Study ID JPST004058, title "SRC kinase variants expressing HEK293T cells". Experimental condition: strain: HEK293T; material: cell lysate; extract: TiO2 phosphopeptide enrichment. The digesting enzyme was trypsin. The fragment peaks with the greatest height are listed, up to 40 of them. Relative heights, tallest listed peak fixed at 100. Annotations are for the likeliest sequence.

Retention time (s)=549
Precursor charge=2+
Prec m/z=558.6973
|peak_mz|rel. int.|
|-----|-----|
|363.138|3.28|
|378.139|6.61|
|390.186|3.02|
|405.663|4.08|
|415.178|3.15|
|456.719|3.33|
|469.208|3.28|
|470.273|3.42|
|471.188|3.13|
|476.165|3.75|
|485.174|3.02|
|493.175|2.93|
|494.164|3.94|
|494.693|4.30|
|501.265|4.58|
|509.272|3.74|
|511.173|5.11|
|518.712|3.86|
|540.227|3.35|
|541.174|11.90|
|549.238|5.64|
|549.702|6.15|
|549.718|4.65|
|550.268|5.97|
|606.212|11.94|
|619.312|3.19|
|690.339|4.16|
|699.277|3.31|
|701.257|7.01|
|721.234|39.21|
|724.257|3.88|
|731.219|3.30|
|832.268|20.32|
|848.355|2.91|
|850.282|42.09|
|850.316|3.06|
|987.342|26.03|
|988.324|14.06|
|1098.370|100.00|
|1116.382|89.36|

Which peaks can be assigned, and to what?
m/z 606.21: y_4
m/z 721.23: y_5
m/z 850.28: y_6
m/z 987.34: y_7
m/z 494.16: y_7++
m/z 511.17: b_4
m/z 832.27: y_6-H2O
m/z 485.17: y_7-H2O++
m/z 378.14: b_3-H2O
m/z 493.18: b_4-H2O
m/z 1116.38: prec

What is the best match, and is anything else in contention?
1. EHEDGY[+79.9663]MR | 99%

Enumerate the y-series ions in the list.
y4, y5, y6 and y7.

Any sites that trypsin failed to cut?
No, none.